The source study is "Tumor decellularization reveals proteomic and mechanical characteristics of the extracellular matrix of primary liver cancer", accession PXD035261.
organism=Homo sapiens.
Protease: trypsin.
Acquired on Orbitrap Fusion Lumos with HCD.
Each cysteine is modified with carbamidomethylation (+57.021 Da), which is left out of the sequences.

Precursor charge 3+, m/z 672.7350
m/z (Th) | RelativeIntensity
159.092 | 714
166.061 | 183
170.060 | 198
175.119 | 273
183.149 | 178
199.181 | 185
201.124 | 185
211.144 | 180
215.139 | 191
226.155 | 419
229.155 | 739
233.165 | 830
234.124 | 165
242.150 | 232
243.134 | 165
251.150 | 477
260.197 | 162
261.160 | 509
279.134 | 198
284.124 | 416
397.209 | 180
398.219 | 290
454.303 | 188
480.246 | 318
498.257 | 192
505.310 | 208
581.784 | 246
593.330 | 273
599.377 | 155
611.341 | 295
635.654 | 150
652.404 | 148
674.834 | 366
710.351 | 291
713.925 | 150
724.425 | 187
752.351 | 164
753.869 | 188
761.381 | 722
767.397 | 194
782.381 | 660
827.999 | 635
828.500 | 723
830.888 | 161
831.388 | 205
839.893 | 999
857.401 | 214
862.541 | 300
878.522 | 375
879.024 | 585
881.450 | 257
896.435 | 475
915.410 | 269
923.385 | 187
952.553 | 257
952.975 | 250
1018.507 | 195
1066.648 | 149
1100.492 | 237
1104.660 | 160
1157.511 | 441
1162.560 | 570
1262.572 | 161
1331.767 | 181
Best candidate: IFTPLLHQIELEKPKPI 0.90
Modified residues: none
Formula: C97H158N22O24
Matched intensity: 26%
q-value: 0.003
Termini: one end was not made by the enzyme
Fragment annotation: 229.155 y2, 454.303 y4, 1066.648 y9, 1331.767 y11, 827.999 y14^2+, 878.522 y15^2+, 261.160 b2, 211.144 y2-H2O, 713.925 y12-H2O^2+, 233.165 a2, 828.500 y14^2+ isotope, 879.024 y15^2+ isotope